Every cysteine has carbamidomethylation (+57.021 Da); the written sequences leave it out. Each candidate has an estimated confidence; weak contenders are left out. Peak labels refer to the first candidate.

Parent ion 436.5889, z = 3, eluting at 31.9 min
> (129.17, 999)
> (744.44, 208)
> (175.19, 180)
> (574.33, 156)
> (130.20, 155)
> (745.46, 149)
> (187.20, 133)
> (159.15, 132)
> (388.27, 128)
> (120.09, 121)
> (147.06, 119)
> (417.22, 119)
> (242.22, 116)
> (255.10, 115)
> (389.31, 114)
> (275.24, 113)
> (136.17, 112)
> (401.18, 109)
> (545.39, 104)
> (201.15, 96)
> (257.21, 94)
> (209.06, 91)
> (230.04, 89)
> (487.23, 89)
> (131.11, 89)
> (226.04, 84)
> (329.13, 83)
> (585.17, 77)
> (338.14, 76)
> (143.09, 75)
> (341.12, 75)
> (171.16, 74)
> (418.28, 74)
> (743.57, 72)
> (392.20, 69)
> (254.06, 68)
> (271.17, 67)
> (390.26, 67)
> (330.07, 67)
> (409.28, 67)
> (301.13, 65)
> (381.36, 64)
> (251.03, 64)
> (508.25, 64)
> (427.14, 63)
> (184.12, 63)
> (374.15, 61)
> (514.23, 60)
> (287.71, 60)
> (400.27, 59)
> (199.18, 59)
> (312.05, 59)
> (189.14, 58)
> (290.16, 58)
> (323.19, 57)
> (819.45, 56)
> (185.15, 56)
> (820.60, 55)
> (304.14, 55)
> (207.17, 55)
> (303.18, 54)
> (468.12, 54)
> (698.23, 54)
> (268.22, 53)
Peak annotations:
ion	m/z
y1	147.06
y2	275.24
y3	388.27
y4	487.23
y5	574.33
y6++	338.14
y6+++	226.04
y8	819.45
b2	230.04
y1-H2O	129.17
y2-H2O	257.21
y6-H2O++	329.13
b4-H2O	400.27
a3	303.18
b4-NH3 or y8-H2O++	401.18
Shortlist:
- TKTSASGTSVLKK, probability 0.99
Modified residues: none
Molecular formula: C55H102N16O20
Calculated mass: 1306.7456 Da
From protein: Small ribosomal subunit protein uS3c (rps3, Q08365)
Protein positions: 157-169
Protein's organism: Chlamydomonas reinhardtii
Stretches of unproven order: T1-K2, T3-A5, S6-G7

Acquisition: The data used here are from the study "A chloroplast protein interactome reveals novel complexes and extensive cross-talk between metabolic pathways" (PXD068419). Derived from Chlamydomonas reinhardtii. Protease: trypsin. What were the spectra measured on? Orbitrap Fusion Lumos. Fragments were measured at unit resolution, so match them within 0.5 m/z.